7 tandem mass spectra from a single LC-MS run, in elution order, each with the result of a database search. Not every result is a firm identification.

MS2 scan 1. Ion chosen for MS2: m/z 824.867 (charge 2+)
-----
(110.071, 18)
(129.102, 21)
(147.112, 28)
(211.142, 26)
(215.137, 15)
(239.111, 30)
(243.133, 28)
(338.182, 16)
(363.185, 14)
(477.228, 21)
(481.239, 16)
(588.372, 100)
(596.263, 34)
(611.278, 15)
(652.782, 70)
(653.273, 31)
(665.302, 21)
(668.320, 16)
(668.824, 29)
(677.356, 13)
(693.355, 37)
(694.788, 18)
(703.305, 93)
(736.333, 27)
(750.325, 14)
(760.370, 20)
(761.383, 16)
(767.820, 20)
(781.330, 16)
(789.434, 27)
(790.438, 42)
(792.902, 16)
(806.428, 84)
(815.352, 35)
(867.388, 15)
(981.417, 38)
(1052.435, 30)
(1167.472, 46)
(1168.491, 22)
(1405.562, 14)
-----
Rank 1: IETHDANMASTNSEK isolated at M+1 (confidence 99%)
Fragment ions:
-----
(110.071, 18) [imm. H]
(129.102, 21) [y1-H2O]
(147.112, 28) [y1]
(211.142, 26) [?]
(215.137, 15) [a2]
(239.111, 30) [internal-TH]
(243.133, 28) [b2]
(338.182, 16) [?]
(363.185, 14) [y3]
(477.228, 21) [y4]
(481.239, 16) [b4]
(588.372, 100) [?]
(596.263, 34) [b5]
(611.278, 15) [?]
(652.782, 70) [y12 2+]
(653.273, 31) [?]
(665.302, 21) [y6]
(668.320, 16) [?]
(668.824, 29) [?]
(677.356, 13) [?]
(693.355, 37) [?]
(694.788, 18) [y13-NH3 2+]
(703.305, 93) [y13 2+]
(736.333, 27) [y7]
(750.325, 14) [?]
(760.370, 20) [?]
(761.383, 16) [?]
(767.820, 20) [y14 2+]
(781.330, 16) [b7]
(789.434, 27) [?]
(790.438, 42) [?]
(792.902, 16) [?]
(806.428, 84) [?]
(815.352, 35) [prec-H2O 2+]
(867.388, 15) [y8]
(981.417, 38) [y9]
(1052.435, 30) [b10-H2O]
(1167.472, 46) [y11]
(1168.491, 22) [?]
(1405.562, 14) [?]
-----

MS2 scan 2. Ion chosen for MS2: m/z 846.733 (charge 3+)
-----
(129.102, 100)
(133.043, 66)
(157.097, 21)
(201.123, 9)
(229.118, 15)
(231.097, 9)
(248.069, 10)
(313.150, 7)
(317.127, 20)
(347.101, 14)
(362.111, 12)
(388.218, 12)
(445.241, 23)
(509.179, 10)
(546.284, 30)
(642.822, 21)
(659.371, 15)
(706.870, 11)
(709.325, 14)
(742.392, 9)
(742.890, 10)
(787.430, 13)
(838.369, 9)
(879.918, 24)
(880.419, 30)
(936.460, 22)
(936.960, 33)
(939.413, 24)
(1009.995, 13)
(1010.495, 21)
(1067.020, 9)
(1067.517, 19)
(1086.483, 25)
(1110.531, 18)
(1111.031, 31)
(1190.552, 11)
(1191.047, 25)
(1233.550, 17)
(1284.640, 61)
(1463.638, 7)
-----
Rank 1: GVC(+57.02)SNFLC(+57.02)DAKPGDEVQITGPSGK isolated at M+2 (confidence 99%)
Fragment ions:
-----
(129.102, 100) [a2]
(133.043, 66) [imm. C(cam)]
(157.097, 21) [b2]
(201.123, 9) [internal-EV-CO]
(229.118, 15) [internal-EV]
(231.097, 9) [?]
(248.069, 10) [internal-C(+57.02)S]
(313.150, 7) [?]
(317.127, 20) [b3]
(347.101, 14) [internal-C(+57.02)DA]
(362.111, 12) [internal-C(+57.02)SN]
(388.218, 12) [y4]
(445.241, 23) [y5]
(509.179, 10) [internal-C(+57.02)SNF]
(546.284, 30) [y6]
(642.822, 21) [y13 2+]
(659.371, 15) [y7]
(706.870, 11) [y14 2+]
(709.325, 14) [?]
(742.392, 9) [y15 2+]
(742.890, 10) [y15 2+ iso1]
(787.430, 13) [y8]
(838.369, 9) [?]
(879.918, 24) [y17 2+]
(880.419, 30) [y17 2+ iso1]
(936.460, 22) [y18 2+]
(936.960, 33) [y18 2+ iso1]
(939.413, 24) [b17 2+]
(1009.995, 13) [y19 2+]
(1010.495, 21) [y19 2+ iso1]
(1067.020, 9) [y20 2+]
(1067.517, 19) [y20 2+ iso1]
(1086.483, 25) [?]
(1110.531, 18) [y21 2+]
(1111.031, 31) [y21 2+ iso1]
(1190.552, 11) [y22 2+]
(1191.047, 25) [y22 2+ iso1]
(1233.550, 17) [?]
(1284.640, 61) [y13]
(1463.638, 7) [?]
-----

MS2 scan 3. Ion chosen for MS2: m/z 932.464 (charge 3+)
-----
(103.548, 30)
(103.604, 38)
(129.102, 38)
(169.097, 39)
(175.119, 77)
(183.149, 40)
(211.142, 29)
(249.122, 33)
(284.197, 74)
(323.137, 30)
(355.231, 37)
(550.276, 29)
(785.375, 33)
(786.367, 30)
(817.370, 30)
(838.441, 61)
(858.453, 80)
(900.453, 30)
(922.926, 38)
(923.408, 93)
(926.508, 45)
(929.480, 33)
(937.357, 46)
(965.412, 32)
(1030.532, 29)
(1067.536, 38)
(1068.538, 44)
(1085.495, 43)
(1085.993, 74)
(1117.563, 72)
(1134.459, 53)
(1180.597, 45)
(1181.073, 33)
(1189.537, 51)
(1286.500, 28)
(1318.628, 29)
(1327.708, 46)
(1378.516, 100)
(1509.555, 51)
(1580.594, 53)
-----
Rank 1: TGM(+15.99)QPNGQHLGVTEPISTAGPTDLDLK isolated at M+2 (confidence 55%); else other (confidence 45%)
Fragment ions:
-----
(103.548, 30) [?]
(103.604, 38) [?]
(129.102, 38) [y1-H2O]
(169.097, 39) [?]
(175.119, 77) [?]
(183.149, 40) [?]
(211.142, 29) [?]
(249.122, 33) [?]
(284.197, 74) [?]
(323.137, 30) [?]
(355.231, 37) [?]
(550.276, 29) [y11-H2O 2+]
(785.375, 33) [?]
(786.367, 30) [?]
(817.370, 30) [?]
(838.441, 61) [?]
(858.453, 80) [y8]
(900.453, 30) [?]
(922.926, 38) [?]
(923.408, 93) [?]
(926.508, 45) [?]
(929.480, 33) [y9]
(937.357, 46) [?]
(965.412, 32) [?]
(1030.532, 29) [y10]
(1067.536, 38) [?]
(1068.538, 44) [?]
(1085.495, 43) [?]
(1085.993, 74) [?]
(1117.563, 72) [y11]
(1134.459, 53) [?]
(1180.597, 45) [y23 2+]
(1181.073, 33) [?]
(1189.537, 51) [?]
(1286.500, 28) [?]
(1318.628, 29) [?]
(1327.708, 46) [y13]
(1378.516, 100) [?]
(1509.555, 51) [?]
(1580.594, 53) [?]
-----

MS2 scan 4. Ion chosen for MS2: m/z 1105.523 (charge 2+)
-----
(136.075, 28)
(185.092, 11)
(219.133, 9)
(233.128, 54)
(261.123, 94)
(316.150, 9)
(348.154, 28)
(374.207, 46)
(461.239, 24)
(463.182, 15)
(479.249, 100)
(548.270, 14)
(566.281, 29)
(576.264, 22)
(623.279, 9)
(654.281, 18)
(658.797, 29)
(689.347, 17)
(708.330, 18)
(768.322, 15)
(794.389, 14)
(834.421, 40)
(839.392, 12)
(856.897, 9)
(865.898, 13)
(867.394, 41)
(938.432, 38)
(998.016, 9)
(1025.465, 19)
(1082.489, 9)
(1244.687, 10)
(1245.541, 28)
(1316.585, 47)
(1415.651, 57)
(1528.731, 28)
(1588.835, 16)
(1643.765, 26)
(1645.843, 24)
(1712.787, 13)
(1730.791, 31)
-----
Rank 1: VSHSNEGGVASGYAVLDSPYLS isolated at M+1 (confidence 99%)
Fragment ions:
-----
(136.075, 28) [imm. Y]
(185.092, 11) [internal-SP]
(219.133, 9) [y2]
(233.128, 54) [internal-PY-CO]
(261.123, 94) [internal-PY]
(316.150, 9) [internal-LDS]
(348.154, 28) [internal-SPY]
(374.207, 46) [internal-PYL]
(461.239, 24) [y4-H2O]
(463.182, 15) [internal-DSPY]
(479.249, 100) [y4]
(548.270, 14) [y5-H2O]
(566.281, 29) [y5]
(576.264, 22) [?]
(623.279, 9) [b13 2+]
(654.281, 18) [b6]
(658.797, 29) [b14 2+]
(689.347, 17) [?]
(708.330, 18) [b15 2+]
(768.322, 15) [b8]
(794.389, 14) [y7]
(834.421, 40) [?]
(839.392, 12) [?]
(856.897, 9) [b18-H2O 2+]
(865.898, 13) [b18 2+]
(867.394, 41) [b9]
(938.432, 38) [b10]
(998.016, 9) [?]
(1025.465, 19) [b11]
(1082.489, 9) [b12]
(1244.687, 10) [?]
(1245.541, 28) [b13]
(1316.585, 47) [b14]
(1415.651, 57) [b15]
(1528.731, 28) [b16]
(1588.835, 16) [?]
(1643.765, 26) [b17]
(1645.843, 24) [?]
(1712.787, 13) [b18-H2O]
(1730.791, 31) [b18]
-----

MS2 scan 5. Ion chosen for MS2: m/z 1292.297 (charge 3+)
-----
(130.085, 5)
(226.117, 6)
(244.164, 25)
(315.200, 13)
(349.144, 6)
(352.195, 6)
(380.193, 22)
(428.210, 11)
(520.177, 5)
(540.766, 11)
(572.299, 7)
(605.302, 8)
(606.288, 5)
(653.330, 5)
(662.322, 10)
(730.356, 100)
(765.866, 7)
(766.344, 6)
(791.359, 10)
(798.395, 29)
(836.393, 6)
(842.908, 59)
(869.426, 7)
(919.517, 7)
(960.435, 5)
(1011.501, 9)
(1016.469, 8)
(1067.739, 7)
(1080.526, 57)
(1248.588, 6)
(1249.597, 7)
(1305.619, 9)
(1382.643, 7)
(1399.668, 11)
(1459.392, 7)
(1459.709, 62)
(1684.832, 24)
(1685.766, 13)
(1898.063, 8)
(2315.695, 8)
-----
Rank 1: DGIAALNQEVM(+15.99)QLGQSLYNQPGAPGGPAPGGAPEGAEAPK isolated at M+1 (confidence 85%); else other (confidence 15%)
Fragment ions:
-----
(130.085, 5) [y1-NH3]
(226.117, 6) [internal-QP]
(244.164, 25) [y2]
(315.200, 13) [y3]
(349.144, 6) [?]
(352.195, 6) [?]
(380.193, 22) [?]
(428.210, 11) [b5]
(520.177, 5) [?]
(540.766, 11) [y12 2+]
(572.299, 7) [y6]
(605.302, 8) [?]
(606.288, 5) [?]
(653.330, 5) [y15 2+]
(662.322, 10) [?]
(730.356, 100) [y17 2+]
(765.866, 7) [y18 2+]
(766.344, 6) [?]
(791.359, 10) [?]
(798.395, 29) [y8]
(836.393, 6) [?]
(842.908, 59) [y20 2+]
(869.426, 7) [y9]
(919.517, 7) [?]
(960.435, 5) [?]
(1011.501, 9) [b10]
(1016.469, 8) [?]
(1067.739, 7) [?]
(1080.526, 57) [y12]
(1248.588, 6) [y14]
(1249.597, 7) [y14 iso1]
(1305.619, 9) [y15]
(1382.643, 7) [b13-NH3]
(1399.668, 11) [b13]
(1459.392, 7) [?]
(1459.709, 62) [y17]
(1684.832, 24) [y20]
(1685.766, 13) [?]
(1898.063, 8) [?]
(2315.695, 8) [?]
-----

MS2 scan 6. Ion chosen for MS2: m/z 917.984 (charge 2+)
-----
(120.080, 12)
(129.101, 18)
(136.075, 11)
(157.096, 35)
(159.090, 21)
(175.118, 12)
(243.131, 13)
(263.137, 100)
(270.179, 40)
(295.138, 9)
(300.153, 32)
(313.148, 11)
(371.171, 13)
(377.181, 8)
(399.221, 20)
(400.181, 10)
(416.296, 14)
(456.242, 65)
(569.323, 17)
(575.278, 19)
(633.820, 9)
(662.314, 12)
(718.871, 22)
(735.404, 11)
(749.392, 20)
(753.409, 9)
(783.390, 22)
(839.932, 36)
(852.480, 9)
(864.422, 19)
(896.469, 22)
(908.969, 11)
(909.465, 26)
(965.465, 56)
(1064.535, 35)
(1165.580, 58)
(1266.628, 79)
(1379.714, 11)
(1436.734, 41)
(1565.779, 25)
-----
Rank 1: (+43.01)-IIEGLTTVTDMSDKLR (confidence 85%); else other (confidence 15%)
Fragment ions:
-----
(120.080, 12) [?]
(129.101, 18) [a1]
(136.075, 11) [?]
(157.096, 35) [b1]
(159.090, 21) [?]
(175.118, 12) [y1]
(243.131, 13) [internal-IE]
(263.137, 100) [?]
(270.179, 40) [b2]
(295.138, 9) [?]
(300.153, 32) [internal-IEG]
(313.148, 11) [?]
(371.171, 13) [?]
(377.181, 8) [?]
(399.221, 20) [b3]
(400.181, 10) [?]
(416.296, 14) [y3]
(456.242, 65) [b4]
(569.323, 17) [b5]
(575.278, 19) [?]
(633.820, 9) [y11 2+]
(662.314, 12) [?]
(718.871, 22) [y13 2+]
(735.404, 11) [?]
(749.392, 20) [y6]
(753.409, 9) [b7-H2O]
(783.390, 22) [y14 2+]
(839.932, 36) [y15 2+]
(852.480, 9) [b8-H2O]
(864.422, 19) [y7]
(896.469, 22) [?]
(908.969, 11) [prec-H2O 2+]
(909.465, 26) [prec-NH3 2+]
(965.465, 56) [y8]
(1064.535, 35) [y9]
(1165.580, 58) [y10]
(1266.628, 79) [y11]
(1379.714, 11) [y12]
(1436.734, 41) [y13]
(1565.779, 25) [y14]
-----

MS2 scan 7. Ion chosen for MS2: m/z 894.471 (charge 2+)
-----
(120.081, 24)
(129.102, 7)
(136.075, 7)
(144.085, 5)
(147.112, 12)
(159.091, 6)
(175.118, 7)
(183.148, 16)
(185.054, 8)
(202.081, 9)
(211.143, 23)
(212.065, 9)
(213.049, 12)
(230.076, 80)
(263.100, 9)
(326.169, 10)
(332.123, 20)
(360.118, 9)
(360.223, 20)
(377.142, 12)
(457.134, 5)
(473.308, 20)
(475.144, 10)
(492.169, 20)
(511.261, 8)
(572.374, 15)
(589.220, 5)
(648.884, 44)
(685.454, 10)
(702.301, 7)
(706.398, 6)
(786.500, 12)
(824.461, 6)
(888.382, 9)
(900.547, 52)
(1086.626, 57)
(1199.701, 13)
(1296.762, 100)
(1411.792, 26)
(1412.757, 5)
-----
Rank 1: NN(+0.98)FDPLWNTLVLGGVK (confidence 55%); else N(+0.98)NFDPLWNTLVLGGVK (confidence 45%)
The site of the modification is ambiguous.
Fragment ions, assuming the first:
-----
(120.081, 24) [imm. F]
(129.102, 7) [y1-H2O]
(136.075, 7) [?]
(144.085, 5) [?]
(147.112, 12) [y1]
(159.091, 6) [imm. W]
(175.118, 7) [?]
(183.148, 16) [internal-PL-CO]
(185.054, 8) [?]
(202.081, 9) [a2]
(211.143, 23) [internal-PL]
(212.065, 9) [b2-H2O]
(213.049, 12) [b2-NH3]
(230.076, 80) [b2]
(263.100, 9) [internal-N(+0.98)F]
(326.169, 10) [internal-DPL]
(332.123, 20) [?]
(360.118, 9) [b3-NH3]
(360.223, 20) [y4]
(377.142, 12) [b3]
(457.134, 5) [?]
(473.308, 20) [y5]
(475.144, 10) [b4-NH3]
(492.169, 20) [b4]
(511.261, 8) [internal-PLWN]
(572.374, 15) [y6]
(589.220, 5) [b5]
(648.884, 44) [y12 2+]
(685.454, 10) [y7]
(702.301, 7) [b6]
(706.398, 6) [y13 2+]
(786.500, 12) [y8]
(824.461, 6) [?]
(888.382, 9) [b7]
(900.547, 52) [y9]
(1086.626, 57) [y10]
(1199.701, 13) [y11]
(1296.762, 100) [y12]
(1411.792, 26) [y13]
(1412.757, 5) [?]
-----

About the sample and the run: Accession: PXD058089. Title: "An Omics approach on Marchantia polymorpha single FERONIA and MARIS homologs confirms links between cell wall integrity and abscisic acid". Species sampled: Marchantia polymorpha. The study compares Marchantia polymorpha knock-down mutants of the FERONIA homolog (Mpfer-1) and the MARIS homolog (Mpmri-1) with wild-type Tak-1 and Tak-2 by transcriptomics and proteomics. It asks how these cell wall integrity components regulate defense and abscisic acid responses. Sample details: run type: fraction series; material: thallus with rhizoids; pooled conditions: Tak-1, Tak-2, Mpfer-1, Mpmri-1; extract: strong cation exchange fractionation; fraction: SCX fraction 6. The sample was digested using trypsin. The instrument was Q Exactive Plus, and the fragmentation method was HCD.